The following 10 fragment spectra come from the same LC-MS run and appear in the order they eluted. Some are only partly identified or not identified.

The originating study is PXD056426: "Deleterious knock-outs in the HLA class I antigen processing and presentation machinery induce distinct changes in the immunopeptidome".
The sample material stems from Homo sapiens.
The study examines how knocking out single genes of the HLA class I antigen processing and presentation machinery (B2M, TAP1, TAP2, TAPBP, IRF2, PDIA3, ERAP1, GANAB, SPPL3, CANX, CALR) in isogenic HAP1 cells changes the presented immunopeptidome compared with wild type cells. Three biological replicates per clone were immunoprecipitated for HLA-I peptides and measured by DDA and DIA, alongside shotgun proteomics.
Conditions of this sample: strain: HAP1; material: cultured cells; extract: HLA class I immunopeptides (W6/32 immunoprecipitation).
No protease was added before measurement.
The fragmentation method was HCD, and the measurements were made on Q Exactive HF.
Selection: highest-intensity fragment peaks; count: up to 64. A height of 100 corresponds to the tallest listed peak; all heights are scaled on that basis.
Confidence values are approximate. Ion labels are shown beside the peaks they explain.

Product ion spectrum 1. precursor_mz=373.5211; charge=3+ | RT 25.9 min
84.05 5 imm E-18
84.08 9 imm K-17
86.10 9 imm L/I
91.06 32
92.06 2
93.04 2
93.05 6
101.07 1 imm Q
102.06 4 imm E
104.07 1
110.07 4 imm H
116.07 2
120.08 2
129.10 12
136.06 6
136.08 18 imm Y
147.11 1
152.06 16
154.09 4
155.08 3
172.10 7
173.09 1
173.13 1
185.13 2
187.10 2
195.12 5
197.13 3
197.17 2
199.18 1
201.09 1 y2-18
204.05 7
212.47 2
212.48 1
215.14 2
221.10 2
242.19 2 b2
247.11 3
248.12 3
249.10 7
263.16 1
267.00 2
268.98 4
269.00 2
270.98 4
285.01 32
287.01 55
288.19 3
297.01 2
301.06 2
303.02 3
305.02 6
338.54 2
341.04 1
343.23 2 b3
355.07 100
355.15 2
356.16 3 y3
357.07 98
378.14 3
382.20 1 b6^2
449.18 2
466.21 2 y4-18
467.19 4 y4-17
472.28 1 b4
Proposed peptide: KITEYQHEA, probability 90%

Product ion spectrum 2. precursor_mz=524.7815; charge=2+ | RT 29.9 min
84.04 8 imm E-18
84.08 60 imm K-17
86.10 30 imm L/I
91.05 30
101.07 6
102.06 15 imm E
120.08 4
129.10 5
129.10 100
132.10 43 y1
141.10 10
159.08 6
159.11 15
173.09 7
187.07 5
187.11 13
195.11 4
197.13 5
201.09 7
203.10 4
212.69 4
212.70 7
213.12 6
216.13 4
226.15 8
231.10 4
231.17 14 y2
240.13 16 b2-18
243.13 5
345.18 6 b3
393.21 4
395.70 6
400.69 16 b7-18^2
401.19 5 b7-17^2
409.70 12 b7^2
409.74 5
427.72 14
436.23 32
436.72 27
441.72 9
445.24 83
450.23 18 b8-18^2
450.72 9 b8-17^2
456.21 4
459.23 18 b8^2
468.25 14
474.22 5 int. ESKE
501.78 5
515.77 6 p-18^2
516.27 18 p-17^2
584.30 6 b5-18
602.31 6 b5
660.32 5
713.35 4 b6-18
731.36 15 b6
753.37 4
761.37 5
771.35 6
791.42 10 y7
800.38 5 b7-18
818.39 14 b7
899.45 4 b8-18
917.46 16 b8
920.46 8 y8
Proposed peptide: KESKEESVL, probability 99%

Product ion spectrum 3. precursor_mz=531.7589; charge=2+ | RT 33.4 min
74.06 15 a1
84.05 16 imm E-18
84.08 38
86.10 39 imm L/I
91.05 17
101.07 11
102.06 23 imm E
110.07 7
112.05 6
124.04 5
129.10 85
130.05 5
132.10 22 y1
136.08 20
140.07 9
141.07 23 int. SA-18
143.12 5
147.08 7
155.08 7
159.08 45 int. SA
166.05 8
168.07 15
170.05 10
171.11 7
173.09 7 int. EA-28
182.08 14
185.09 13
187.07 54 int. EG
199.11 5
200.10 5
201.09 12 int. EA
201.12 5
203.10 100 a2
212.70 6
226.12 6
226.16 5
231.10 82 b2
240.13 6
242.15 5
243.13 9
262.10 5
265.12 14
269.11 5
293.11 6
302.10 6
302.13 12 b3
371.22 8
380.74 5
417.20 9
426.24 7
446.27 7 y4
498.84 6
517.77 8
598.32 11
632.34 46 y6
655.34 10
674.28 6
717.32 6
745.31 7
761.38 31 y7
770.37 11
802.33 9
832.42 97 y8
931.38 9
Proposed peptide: TEAEGERSAL, probability 99%

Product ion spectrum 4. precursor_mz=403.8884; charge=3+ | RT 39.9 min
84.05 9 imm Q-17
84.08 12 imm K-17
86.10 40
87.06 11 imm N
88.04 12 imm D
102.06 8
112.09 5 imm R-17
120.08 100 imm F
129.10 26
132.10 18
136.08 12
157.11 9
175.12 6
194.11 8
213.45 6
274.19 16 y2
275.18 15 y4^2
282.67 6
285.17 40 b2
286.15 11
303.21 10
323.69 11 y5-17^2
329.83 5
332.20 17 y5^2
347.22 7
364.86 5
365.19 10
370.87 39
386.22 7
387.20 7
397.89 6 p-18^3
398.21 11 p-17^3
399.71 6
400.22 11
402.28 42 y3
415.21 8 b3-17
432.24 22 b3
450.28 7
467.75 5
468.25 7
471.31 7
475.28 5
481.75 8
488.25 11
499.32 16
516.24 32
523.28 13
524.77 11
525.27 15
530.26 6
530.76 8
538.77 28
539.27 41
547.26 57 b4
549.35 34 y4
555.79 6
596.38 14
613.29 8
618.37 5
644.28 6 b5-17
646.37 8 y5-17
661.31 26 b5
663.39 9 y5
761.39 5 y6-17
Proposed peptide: RQFDNFKRV, probability 99%

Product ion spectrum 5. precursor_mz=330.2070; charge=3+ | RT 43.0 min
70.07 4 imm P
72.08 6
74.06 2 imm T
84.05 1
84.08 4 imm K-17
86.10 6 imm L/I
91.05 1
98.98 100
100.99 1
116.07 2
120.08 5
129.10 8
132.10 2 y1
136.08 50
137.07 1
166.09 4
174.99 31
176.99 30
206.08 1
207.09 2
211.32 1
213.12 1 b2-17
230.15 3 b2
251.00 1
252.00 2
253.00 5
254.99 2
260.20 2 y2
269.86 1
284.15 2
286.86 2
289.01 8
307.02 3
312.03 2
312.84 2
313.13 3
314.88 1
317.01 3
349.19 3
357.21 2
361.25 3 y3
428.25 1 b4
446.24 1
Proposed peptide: KTPTSLTKL, probability 75%; alternatively KEVATVTKL, probability 10%
Different peptides fit this precursor.

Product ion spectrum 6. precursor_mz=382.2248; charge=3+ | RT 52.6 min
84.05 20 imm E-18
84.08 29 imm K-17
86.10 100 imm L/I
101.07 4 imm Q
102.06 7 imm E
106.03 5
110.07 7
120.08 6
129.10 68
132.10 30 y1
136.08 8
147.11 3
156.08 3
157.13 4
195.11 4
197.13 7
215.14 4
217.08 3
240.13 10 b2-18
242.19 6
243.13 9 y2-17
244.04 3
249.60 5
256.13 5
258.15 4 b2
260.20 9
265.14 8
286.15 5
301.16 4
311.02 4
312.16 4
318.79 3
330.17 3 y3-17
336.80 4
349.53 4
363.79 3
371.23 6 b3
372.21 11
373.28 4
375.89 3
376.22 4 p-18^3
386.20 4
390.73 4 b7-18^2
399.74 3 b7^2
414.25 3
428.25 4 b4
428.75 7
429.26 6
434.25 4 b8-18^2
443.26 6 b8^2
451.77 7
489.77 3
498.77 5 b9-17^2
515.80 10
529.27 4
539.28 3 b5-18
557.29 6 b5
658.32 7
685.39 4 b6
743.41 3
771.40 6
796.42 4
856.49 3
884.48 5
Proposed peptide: KELGEKISQL, probability 99%

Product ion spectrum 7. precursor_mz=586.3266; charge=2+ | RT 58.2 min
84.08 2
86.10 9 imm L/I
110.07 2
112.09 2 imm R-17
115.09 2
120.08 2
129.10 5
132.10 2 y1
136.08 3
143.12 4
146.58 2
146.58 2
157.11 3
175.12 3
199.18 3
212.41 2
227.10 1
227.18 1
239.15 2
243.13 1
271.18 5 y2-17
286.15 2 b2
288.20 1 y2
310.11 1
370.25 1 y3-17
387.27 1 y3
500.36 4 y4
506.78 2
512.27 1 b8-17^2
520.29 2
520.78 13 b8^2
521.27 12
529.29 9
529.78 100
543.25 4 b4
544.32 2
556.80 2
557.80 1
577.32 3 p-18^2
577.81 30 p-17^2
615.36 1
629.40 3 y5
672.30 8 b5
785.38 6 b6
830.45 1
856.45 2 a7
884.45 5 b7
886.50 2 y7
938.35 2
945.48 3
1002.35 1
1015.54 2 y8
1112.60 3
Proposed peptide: REQEEIVRL, probability 99%

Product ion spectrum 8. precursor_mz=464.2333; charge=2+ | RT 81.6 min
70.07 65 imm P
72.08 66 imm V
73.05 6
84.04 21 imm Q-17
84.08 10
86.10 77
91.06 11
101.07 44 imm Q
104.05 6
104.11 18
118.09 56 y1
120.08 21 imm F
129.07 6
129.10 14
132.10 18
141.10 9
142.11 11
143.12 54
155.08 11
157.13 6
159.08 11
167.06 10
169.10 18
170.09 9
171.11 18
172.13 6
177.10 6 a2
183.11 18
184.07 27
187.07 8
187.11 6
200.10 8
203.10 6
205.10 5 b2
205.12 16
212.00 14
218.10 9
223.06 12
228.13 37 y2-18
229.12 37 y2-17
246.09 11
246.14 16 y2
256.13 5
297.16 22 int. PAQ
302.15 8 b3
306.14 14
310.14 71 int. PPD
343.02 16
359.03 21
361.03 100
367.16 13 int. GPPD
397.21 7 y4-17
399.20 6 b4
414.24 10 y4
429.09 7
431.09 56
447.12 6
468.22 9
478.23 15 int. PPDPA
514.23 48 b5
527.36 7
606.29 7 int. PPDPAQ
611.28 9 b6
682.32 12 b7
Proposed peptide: FGPPDPAQV, probability 99%

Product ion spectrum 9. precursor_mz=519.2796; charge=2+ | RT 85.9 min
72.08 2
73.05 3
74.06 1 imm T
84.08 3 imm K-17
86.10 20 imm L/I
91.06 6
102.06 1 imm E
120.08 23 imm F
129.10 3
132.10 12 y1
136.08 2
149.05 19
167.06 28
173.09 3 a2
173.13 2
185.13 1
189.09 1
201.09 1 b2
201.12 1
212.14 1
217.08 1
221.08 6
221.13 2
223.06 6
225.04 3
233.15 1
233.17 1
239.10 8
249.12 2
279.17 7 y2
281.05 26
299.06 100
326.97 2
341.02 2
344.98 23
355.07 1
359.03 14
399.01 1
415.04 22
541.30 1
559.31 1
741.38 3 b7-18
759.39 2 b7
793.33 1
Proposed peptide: AEKESLTFL, probability 90%

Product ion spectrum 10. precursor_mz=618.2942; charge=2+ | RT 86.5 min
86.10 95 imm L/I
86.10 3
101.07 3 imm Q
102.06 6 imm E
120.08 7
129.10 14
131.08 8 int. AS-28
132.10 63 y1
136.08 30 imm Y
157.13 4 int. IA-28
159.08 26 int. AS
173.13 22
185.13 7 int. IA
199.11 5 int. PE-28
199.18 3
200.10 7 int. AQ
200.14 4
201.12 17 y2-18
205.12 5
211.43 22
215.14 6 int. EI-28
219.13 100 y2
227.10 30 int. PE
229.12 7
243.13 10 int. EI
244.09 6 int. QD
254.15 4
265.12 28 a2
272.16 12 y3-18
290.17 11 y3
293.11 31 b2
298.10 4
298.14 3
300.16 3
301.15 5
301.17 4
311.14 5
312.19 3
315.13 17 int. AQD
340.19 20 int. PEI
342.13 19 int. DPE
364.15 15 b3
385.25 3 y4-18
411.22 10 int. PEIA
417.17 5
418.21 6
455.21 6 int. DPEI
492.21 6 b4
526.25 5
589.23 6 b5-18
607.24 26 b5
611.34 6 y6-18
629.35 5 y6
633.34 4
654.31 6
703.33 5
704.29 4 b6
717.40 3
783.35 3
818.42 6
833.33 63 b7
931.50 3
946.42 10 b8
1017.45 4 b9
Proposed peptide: YEAQDPEIASL, probability 99%